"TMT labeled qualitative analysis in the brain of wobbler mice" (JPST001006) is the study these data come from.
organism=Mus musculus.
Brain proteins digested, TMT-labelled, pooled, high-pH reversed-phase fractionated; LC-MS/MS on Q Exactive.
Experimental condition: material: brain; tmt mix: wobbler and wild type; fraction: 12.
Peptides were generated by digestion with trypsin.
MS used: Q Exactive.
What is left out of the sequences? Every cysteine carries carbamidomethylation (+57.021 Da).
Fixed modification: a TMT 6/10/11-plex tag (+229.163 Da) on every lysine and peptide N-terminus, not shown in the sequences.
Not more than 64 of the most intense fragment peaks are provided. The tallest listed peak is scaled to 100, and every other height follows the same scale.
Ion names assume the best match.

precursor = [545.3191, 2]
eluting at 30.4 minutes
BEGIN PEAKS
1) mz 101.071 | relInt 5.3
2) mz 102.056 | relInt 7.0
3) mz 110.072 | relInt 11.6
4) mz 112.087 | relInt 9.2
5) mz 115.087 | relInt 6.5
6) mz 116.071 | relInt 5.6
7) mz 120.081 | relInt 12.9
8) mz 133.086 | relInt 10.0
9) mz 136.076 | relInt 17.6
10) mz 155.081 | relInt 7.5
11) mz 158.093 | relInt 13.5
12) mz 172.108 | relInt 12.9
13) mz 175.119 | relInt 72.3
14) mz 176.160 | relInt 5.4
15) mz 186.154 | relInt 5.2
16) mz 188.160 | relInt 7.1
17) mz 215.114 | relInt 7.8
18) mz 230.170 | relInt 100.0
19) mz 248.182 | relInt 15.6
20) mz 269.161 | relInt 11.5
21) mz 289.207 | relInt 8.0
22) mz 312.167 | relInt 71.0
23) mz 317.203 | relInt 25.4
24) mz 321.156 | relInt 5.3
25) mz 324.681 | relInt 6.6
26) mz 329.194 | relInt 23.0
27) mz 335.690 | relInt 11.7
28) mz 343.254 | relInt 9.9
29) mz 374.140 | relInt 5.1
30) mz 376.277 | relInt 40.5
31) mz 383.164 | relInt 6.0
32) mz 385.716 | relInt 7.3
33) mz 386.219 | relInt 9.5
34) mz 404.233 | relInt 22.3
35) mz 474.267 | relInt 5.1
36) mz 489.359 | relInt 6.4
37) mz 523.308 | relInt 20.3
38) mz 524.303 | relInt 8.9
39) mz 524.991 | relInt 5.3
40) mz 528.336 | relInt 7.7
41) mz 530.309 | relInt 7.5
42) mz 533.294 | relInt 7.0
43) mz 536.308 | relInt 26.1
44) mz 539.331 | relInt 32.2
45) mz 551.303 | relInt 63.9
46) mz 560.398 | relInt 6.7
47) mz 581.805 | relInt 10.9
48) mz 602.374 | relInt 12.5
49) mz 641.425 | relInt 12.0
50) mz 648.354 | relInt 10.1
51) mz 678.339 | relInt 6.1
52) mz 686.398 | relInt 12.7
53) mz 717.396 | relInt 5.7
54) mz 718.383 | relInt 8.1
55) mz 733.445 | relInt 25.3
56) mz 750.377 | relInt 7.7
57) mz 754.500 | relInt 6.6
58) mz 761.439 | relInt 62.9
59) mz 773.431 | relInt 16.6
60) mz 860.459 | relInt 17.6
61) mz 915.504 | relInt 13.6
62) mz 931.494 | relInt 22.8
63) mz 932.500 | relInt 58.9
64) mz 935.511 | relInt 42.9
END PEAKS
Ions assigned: 175.119 (y1); 329.194 (y3); 539.331 (y5); 686.398 (y6); 773.431 (y7); 317.203 (b1); 404.233 (b2); 551.303 (b3); 648.354 (b4); 761.439 (b5); 158.093 (y1-NH3); 215.114 (y2-NH3); 312.167 (y3-NH3); 386.219 (b2-H2O); 533.294 (b3-H2O); 289.207 (a1); 523.308 (a3); 733.445 (a5); 536.308 (parent-H2O++); 155.081 (int(PG)); 112.087 (Imm-R-NH3); 120.081 (Imm-F); 230.170 (whole tag)
Interpretation: SSFPLPGR
P(correct): 99%
Chemical formula: C47[13C]4H81N12[15N]O13
Calculated monoisotopic mass: 1088.6181 Da
Bonds covered: 6 of 7
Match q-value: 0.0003
Order not fixed by the main ion series: P6-G7